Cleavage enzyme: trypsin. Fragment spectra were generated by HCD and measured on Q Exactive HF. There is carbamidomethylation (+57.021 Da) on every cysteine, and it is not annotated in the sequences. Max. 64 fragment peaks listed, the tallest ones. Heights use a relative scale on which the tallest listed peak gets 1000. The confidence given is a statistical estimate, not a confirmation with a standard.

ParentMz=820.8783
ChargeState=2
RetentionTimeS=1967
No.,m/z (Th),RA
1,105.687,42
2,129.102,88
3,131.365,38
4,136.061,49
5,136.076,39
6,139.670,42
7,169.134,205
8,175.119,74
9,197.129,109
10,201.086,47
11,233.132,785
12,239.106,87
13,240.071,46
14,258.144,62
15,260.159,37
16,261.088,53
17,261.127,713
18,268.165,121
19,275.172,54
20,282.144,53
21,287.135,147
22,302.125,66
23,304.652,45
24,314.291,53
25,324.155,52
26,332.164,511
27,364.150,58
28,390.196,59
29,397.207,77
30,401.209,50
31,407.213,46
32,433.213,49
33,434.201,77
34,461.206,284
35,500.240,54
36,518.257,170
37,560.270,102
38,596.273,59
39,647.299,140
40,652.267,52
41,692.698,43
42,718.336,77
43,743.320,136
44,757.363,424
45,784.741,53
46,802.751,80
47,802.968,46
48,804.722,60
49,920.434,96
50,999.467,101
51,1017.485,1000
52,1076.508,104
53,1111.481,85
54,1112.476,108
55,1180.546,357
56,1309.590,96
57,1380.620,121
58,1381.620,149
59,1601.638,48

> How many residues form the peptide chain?
Number of residues: 14.

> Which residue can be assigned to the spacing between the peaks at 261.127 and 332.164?
Spacing 71.037 -> alanine (A), residue mass 71.037.

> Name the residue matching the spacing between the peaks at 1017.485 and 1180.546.
Measured gap 163.061 versus residue mass 163.063: a match to tyrosine (Y).

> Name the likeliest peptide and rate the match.
  M[Oxidation]LAEYPTTAEQDQK 0.99

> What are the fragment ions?
275.172 = y2 +QK, 390.196 = y3 +D, 518.257 = y4 +Q, 647.299 = y5 +E, 718.336 = y6 +A, 920.434 = y8 +TT, 1017.485 = y9 +P, 1180.546 = y10 +Y, 1309.590 = y11 +E, 1380.620 = y12 +A, 261.127 = b2 +M[Oxidation]L, 332.164 = b3 +A, 461.206 = b4 +E, 129.102 = y1-H2O, 258.144 = y2-NH3, 999.467 = y9-H2O, 197.129 = b2-CH4SO, 268.165 = b3-CH4SO, 397.207 = b4-CH4SO, 560.270 = b5-CH4SO, 233.132 = a2, 433.213 = a4, 201.086 = int(AE), 364.150 = int(AEY), 136.076 = Imm-Y, 1381.620 = y12 iso1

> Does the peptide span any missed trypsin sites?
No.